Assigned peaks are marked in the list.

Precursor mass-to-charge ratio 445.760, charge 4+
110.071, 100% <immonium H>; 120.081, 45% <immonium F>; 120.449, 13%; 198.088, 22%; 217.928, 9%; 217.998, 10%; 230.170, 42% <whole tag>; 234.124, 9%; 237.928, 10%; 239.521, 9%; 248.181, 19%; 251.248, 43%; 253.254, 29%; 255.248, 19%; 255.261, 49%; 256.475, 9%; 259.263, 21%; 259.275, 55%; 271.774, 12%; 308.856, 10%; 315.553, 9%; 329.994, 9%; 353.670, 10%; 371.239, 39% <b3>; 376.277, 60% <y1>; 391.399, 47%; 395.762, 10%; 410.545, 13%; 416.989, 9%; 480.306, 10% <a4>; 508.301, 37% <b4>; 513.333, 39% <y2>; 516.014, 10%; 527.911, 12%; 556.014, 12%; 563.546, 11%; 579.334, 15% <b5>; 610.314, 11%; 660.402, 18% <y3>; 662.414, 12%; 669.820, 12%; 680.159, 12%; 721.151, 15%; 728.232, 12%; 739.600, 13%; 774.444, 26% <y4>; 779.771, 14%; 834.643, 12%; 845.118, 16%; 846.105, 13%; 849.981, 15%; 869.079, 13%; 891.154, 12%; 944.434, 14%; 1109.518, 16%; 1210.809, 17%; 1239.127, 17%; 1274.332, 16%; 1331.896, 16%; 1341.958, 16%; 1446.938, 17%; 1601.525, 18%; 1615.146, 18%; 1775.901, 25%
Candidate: RLTHAIGSAVNFHK[+229.1629]
Estimated confidence: 99%
Not ruled out: none found
Molecular formula: C77[13C]4H131N24[15N]O20 | Order taken from the database: R1-T3, I6-V10

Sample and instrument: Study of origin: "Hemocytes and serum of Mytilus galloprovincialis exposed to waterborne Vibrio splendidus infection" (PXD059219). Organism of origin: Mytilus galloprovincialis. The sample: run type: fraction series; material: hemocytes; tmt mix: 5 control and 5 Vibrio splendidus infected pools; fraction: high pH fraction 8. The peptides result from digestion with trypsin. Instrument used: LTQ Orbitrap Elite.